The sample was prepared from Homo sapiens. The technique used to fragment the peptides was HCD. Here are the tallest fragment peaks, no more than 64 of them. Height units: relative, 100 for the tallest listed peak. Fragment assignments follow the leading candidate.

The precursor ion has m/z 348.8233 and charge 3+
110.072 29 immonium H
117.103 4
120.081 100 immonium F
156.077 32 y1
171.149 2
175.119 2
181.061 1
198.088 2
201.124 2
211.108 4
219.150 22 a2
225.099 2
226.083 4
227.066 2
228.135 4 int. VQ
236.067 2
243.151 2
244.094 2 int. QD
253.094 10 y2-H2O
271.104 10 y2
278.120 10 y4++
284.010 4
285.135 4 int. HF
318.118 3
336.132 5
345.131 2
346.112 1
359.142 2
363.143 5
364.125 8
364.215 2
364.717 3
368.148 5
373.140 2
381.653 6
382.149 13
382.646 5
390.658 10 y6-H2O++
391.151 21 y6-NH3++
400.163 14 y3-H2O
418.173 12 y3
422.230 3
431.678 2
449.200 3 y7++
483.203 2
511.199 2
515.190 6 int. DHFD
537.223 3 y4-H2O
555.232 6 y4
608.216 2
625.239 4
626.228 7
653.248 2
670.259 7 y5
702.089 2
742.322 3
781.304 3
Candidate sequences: {"FVQDHFDH": "99%"}
Modifications: none
Elemental formula: C48H61N13O14
Precursor neutral mass: 1043.448 Da
Residues whose order the peaks leave open: V2-Q3